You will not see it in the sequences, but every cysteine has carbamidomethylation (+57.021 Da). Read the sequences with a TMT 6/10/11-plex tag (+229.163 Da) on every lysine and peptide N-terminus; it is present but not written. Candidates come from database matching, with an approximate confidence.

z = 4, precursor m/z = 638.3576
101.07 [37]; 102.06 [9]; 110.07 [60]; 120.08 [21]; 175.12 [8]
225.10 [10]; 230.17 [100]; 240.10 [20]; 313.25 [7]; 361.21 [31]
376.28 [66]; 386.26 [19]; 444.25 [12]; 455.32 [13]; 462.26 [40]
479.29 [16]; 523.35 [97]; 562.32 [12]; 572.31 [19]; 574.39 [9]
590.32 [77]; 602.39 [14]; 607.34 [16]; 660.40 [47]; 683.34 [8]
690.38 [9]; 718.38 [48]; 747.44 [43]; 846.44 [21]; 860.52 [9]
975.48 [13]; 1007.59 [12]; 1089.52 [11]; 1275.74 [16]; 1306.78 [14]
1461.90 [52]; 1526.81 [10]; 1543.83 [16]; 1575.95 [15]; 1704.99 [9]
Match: MTQQQENPKFLSHFK
Match probability: 0.99
Competing matches: -
Elemental formula: C107[13C]12H187N26[15N]3O30S | Mass error: -0.8 ppm | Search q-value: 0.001 | Source protein: Protein flightless-1 homolog (FLII, Q13045) | Position in protein: 1021-1035 | Species: Homo sapiens | Stretches of unproven order: P8-K9
Identified fragments: y1 at 376.28, y2 at 523.35, y3 at 660.40, y4 at 747.44, y5 at 860.52, y6 at 1007.59, y8 at 1461.90, y9 at 1575.95, y10 at 1704.99, b1 at 361.21, b2 at 462.26, b3 at 590.32, b4 at 718.38, b5 at 846.44, b6 at 975.48, b7 at 1089.52, b9 at 1543.83, b2-H2O at 444.25, b3-H2O at 572.31, b9-NH3 at 1526.81, a3 at 562.32, a4 at 690.38, int(SH) at 225.10, int(PK) at 455.32, int(PKF) at 602.39, imm. Q at 101.07, imm. E at 102.06, imm. H at 110.07, imm. F at 120.08, tag ion at 230.17

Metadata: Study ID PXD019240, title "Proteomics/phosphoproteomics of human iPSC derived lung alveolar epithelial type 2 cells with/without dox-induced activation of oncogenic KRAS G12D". The material is from Homo sapiens. The sample: strain: iPSC line with NKX2-1 GFP and SFTPC tdTomato reporters; material: iPSC-derived alveolar epithelial type 2 cells; genotype: doxycycline-inducible KRAS G12D in AAVS1; extract: whole proteome; tmt mix: doxycycline vs vehicle. Protein digestion was performed with trypsin. Acquisition was done on Q Exactive HF-X. Note that fragments of known charge are reported as if singly charged.